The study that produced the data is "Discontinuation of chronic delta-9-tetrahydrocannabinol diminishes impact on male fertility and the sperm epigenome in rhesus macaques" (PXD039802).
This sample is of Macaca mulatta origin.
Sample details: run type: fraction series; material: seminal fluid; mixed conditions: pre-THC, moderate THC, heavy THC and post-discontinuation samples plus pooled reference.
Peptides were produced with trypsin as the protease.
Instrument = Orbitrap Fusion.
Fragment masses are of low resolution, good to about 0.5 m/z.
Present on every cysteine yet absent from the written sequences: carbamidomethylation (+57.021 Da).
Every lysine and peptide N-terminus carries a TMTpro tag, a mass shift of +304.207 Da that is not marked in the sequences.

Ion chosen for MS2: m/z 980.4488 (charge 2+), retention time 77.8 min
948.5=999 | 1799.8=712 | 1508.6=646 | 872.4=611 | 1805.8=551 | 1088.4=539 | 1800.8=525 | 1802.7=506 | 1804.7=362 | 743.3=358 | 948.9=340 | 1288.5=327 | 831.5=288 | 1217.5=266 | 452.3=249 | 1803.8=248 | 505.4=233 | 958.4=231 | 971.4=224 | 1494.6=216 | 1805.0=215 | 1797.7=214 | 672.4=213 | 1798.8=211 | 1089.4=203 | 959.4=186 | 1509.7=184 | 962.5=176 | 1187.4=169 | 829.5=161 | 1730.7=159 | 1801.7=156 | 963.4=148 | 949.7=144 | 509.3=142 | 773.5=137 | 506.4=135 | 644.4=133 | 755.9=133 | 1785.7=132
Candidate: FGYTVSEENYMCR
Assignment confidence: 99%
Runners-up: none found
Formula: C79[13C]7H127N19[15N]2O27S2
Precursor error: +0.2 ppm
Cleavages seen: 8 of 12
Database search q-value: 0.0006
Species: Macaca mulatta
Order taken from the database: S6-E8, N9-Y10, M11-C12
Explained peaks: b1 at 452.3 | b2 at 509.3 | a3 at 644.4 | b3 at 672.4 | y5 at 743.3 | b4 at 773.5 | y6 or b5 at 872.4 | p-18^2 at 971.4 | y8 at 1088.4 | y8 M+1 at 1089.4 | y9 at 1187.4 | b8 at 1217.5 | y10 at 1288.5 | b10 at 1494.6 | y12 at 1508.6 | y12 M+1 at 1509.7 | b12 at 1785.7